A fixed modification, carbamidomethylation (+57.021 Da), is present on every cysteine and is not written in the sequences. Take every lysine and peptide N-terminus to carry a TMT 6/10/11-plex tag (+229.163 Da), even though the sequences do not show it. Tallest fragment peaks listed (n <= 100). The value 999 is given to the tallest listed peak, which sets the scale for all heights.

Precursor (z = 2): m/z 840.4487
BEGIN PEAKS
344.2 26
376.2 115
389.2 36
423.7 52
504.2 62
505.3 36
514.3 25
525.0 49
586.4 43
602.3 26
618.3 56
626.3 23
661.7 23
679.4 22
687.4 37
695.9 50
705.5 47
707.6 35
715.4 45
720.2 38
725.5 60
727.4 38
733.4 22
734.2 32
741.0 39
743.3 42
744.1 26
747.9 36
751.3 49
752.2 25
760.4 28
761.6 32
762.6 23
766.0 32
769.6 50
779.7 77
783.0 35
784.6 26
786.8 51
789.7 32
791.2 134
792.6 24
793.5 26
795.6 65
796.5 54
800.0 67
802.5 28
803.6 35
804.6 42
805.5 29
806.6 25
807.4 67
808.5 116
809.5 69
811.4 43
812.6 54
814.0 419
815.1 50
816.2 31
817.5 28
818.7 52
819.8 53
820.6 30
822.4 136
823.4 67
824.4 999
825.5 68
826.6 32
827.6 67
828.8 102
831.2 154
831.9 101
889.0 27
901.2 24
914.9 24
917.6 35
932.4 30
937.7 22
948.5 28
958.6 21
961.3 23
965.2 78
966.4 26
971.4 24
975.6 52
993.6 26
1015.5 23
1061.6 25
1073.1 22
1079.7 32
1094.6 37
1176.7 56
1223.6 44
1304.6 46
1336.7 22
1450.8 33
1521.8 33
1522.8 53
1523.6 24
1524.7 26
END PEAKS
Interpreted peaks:
ion	m/z
p-H2O^2	831.2
y1	376.2
y3	618.3
y4	705.5
b9	1304.6
b4	715.4
y8	1223.6
b3	586.4
y7	1094.6
y6-NH3	948.5
b1	344.2
y9	1336.7
Peptide call: NLEEEMSLEK - 99%
Bonds covered: 7 of 9 | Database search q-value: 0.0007 | Protein: Synaptojanin-1 (SYNJ1, O43426) | Species: Homo sapiens | Order taken from the database: E5-M6, L8-E9

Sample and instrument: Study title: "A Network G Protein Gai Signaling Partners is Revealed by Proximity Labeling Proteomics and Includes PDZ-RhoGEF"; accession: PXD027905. The origin of the sample is Homo sapiens. Proteolysis: trypsin. Acquisition details: instrument Orbitrap Fusion, fragmentation CID. Fragment tolerance: 0.5 m/z.